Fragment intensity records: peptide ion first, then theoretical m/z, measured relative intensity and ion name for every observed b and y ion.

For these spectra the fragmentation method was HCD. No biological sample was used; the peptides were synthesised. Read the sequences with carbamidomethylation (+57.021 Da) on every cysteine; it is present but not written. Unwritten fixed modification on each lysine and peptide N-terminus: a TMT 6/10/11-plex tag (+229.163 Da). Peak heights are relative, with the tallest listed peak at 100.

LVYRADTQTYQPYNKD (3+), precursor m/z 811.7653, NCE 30
343.254	6	b1+
433.234	22	y5++
474.279	56	b6++
491.303	6	y2+
588.832	6	b8++
605.346	17	y3+
639.356	17	b9++
720.888	22	b10++
768.409	11	y4+
784.917	100	b11++
865.462	78	y5+
993.520	6	y6+
1486.738	6	y10+
1568.827	6	b11+

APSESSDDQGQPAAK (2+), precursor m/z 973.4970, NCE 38
301.207	67	b1+
376.276	37	y1+
447.313	24	y2+
485.292	5	b3+
518.350	4	y3+
614.335	15	b4+
615.403	100	y4+
701.367	7	b5+
743.461	3	y5+
788.399	3	b6+
800.483	14	y6+
903.426	13	b7+
928.541	13	y7+
1018.453	21	b8+
1043.568	9	y8+
1146.511	4	b9+
1203.533	5	b10+
1331.591	9	b11+

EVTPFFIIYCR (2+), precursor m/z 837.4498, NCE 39
175.119	35	y1+
335.150	10	y2+
359.213	100	b1+
458.281	51	b2+
498.213	12	y3+
559.329	55	b3+
611.297	11	y4+
656.382	2	b4+
724.381	8	y5+
803.450	51	b5+
871.449	9	y6+
950.518	50	b6+
1018.518	6	y7+
1063.603	20	b7+
1115.571	42	y8+
1176.687	5	b8+
1216.618	12	y9+
1315.687	16	y10+

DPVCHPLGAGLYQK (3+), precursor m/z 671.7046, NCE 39
334.202	2	y3++
345.197	84	b1+
376.276	61	y1+
419.708	77	b5++
442.250	15	b2+
468.234	12	b6++
504.334	51	y2+
524.776	15	b7++
539.827	1	y8++
541.318	57	b3+
553.287	21	b8++
588.353	6	y9++
588.805	8	b9++
617.316	17	b10++
667.398	53	y3+
673.858	3	b11++
701.349	100	b4+
755.390	1	b12++
780.482	11	y4+
834.958	1	y13++
837.503	26	y5+
838.408	31	b5+
908.540	10	y6+
965.562	37	y7+
1078.646	8	y8+
1175.699	11	y9+

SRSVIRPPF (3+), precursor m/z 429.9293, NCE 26
166.086	5	y1+
237.155	67	b2++
263.139	29	y2+
280.671	24	b3++
317.202	5	b1+
330.206	29	b4++
360.192	76	y3+
386.748	38	b5++
464.798	43	b6++
486.293	5	y8++
516.293	48	y4+
629.377	100	y5+
728.445	33	y6+
815.477	43	y7+

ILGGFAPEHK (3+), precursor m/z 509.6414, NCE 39
257.171	97	y2++
321.692	10	y3++
343.254	27	b1+
370.219	47	y4++
376.276	86	y1+
405.737	8	y5++
456.338	16	b2+
513.335	79	y2+
536.293	1	y8++
570.381	100	b4+
592.835	2	y9++
642.377	29	y3+
717.450	98	b5+
739.430	47	y4+
788.487	52	b6+
810.467	4	y5+
885.540	1	b7+
1014.582	8	b8+

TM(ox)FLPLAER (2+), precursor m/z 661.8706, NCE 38
175.119	100	y1+
304.162	6	y2+
331.218	30	b1+
375.199	5	y3+
478.253	8	b2+
488.283	3	y4+
585.336	29	y5+
625.322	23	b3+
698.420	9	y6+
738.406	22	b4+
845.488	14	y7+
948.543	3	b6+
1019.580	2	b7+
1148.622	2	b8+

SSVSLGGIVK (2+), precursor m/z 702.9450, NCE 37
317.202	37	b1+
376.276	95	y1+
404.234	58	b2+
475.344	43	y2+
503.303	50	b3+
588.428	11	y3+
590.335	66	b4+
645.450	23	y4+
702.471	100	y5+
760.440	21	b6+
815.555	22	y6+
817.462	48	b7+
902.587	52	y7+
930.546	39	b8+
1001.656	12	y8+
1029.614	23	b9+
1088.688	13	y9+

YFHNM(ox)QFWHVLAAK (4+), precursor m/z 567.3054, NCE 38
339.184	18	b3++
376.276	40	y1+
393.234	12	b1+
396.206	26	b4++
434.284	3	y6++
447.313	53	y2+
469.723	15	b5++
512.906	13	b9+++
518.350	100	y3+
527.324	1	y7++
533.753	42	b6++
540.302	32	b2+
545.929	2	b10+++
576.306	3	y12+++
607.287	46	b7++
631.434	95	y4+
677.361	16	b3+
700.326	8	b8++
730.502	17	y5+
768.856	6	b9++
791.404	4	b4+
867.561	3	y6+
938.439	2	b5+

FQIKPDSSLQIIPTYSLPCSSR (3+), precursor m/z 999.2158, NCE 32
175.119	5	y1+
377.239	4	b1+
488.323	10	b4++
505.297	3	b2+
584.277	7	y10++
594.363	45	b6++
606.266	11	y5+
618.381	3	b3+
637.879	3	b7++
640.819	2	y11++
681.395	13	b8++
719.350	3	y6+
737.937	18	b9++
801.966	100	b10++
806.383	6	y7+
858.508	89	b11++
915.050	68	b12++
969.446	5	y8+
975.639	4	b4+
1070.494	5	y9+
1139.148	2	b16++
1167.546	100	y10+
1189.633	3	y19++
1280.630	16	y11+
1310.204	2	y21++
1393.714	8	y12+
1521.773	4	y13+
1808.921	4	y16+
1829.094	2	b12+